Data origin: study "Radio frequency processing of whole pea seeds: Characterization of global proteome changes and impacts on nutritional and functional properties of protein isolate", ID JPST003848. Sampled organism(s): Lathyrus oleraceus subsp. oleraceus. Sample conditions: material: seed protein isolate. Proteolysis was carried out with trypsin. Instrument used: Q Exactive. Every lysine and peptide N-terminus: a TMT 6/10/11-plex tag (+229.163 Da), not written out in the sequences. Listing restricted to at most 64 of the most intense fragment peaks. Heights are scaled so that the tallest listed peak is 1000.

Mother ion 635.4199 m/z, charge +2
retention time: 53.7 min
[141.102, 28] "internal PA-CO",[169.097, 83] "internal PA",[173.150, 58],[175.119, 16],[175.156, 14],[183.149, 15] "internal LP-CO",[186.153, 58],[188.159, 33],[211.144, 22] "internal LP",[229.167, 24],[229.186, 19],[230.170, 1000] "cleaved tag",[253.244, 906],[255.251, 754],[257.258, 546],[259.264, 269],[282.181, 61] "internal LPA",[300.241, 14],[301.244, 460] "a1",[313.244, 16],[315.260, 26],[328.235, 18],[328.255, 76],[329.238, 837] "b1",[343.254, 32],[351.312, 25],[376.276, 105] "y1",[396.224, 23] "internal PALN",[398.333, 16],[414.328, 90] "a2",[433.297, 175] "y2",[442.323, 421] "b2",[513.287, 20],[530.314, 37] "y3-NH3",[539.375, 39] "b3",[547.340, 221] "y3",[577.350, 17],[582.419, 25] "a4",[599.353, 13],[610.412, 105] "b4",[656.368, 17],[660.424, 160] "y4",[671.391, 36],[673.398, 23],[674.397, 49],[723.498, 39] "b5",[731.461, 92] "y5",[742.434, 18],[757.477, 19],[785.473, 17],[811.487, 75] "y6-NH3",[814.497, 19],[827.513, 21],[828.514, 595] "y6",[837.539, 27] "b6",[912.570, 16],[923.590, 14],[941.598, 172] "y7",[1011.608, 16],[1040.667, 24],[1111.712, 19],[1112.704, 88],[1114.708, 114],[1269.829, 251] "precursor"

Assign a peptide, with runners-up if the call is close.
VLPALNGK - firm